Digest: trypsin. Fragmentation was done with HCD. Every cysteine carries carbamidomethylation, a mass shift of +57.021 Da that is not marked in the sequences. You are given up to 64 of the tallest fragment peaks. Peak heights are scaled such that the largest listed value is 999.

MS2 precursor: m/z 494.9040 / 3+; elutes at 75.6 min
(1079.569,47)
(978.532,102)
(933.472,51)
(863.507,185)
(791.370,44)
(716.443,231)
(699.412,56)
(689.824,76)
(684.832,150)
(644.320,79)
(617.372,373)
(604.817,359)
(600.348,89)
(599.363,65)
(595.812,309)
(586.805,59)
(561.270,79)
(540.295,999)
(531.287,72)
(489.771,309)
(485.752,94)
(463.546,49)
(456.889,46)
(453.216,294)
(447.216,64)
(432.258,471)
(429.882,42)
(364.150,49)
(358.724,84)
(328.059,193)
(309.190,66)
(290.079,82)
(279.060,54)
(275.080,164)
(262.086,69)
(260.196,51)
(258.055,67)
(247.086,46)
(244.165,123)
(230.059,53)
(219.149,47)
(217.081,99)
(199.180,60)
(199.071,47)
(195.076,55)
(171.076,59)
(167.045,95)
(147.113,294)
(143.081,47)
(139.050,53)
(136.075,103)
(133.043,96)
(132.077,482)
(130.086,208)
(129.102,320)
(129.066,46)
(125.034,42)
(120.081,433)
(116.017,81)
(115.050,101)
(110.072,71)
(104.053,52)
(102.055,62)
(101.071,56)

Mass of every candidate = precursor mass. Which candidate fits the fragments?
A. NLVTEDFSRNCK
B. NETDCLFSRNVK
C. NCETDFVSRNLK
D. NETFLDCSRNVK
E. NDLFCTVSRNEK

Answer: C
Matched b and y ions stand at 2 for A, 4 for B, 14 for C, 2 for D and 2 for E.

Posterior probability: 0.99
Interpreted peaks: 147.113 [y1] | 260.196 [y2] | 617.372 [y5] | 309.190 [y5^2] | 716.443 [y6] | 358.724 [y6^2] | 863.507 [y7] | 432.258 [y7^2] | 978.532 [y8] | 489.771 [y8^2] | 540.295 [y9^2] | 604.817 [y10^2] | 684.832 [y11^2] | 456.889 [y11^3] | 275.080 [b2] | 129.102 [y1-H2O] | 130.086 [y1-NH3] | 599.363 [y5-H2O] | 600.348 [y5-NH3] | 699.412 [y6-NH3] | 531.287 [y9-H2O^2] | 595.812 [y10-H2O^2] | 258.055 [b2-NH3] | 247.086 [a2] | 199.071 [int. TD-H2O] | 217.081 [int. TD] | 262.086 [int. CE-CO] | 290.079 [int. CE] | 364.150 [int. TDF] | 102.055 [immonium E] | 120.081 [immonium F] | 133.043 [immonium C(cam)]